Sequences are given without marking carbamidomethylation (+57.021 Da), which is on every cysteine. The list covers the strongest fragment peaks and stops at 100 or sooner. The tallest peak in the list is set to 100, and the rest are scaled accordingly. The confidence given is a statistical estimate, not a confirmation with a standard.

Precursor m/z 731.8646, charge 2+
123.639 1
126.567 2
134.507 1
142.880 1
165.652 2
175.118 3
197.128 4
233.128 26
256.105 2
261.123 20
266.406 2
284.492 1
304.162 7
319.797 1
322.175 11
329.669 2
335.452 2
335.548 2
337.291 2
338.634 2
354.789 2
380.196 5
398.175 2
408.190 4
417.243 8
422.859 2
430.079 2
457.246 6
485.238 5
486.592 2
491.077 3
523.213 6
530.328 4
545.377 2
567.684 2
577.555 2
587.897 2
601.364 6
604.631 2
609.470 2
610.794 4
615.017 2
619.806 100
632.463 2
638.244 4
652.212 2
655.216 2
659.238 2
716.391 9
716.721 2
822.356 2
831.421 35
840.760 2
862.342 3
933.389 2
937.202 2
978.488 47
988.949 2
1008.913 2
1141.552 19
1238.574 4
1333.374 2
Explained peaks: y1 +R (175.118) | y2 +E (304.162) | y3 +I (417.243) | y4 +L (530.328) | y5 +A (601.364) | y6 +D (716.391) | y7 +D (831.421) | y8 +F (978.488) | y9 +Y (1141.552) | y10(2+) +P (619.806) | b3 +(-17.03)-QIP (322.175) | b4 +Y (485.238) | b8 (933.389) | y10-H2O(2+) (610.794) | a2 (197.128) | a4 (457.246) | PY-CO internal (233.128) | PY internal (261.123) | PYF internal (408.190) | PYFD internal (523.213) | PYFDD internal (638.244)
Potential peptides:
- (-17.03)-QIPYFDDALIER - confident, 99%
Modifications: cyclisation to pyroglutamate on the N-terminus
Elemental formula: C68H99N15O21
Calculated mass: 1461.7140 Da
Share of listed intensity explained: 81%
Cleavages seen: 10 of 11

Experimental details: The sample analysed here came from Schizosaccharomyces pombe. Sample conditions: strain: h- cwf28-TAP::KanMX4; genotype: Cwf28 C-terminally TAP-tagged; material: tandem affinity purification eluate from cells; treatment: bait: Cwf28-TAP; medium: YE + 5S, 32 °C; extract: tandem affinity purification, tryptic digest. The digesting enzyme was trypsin. MS2 spectra: HCD, acquired on LTQ Orbitrap Elite.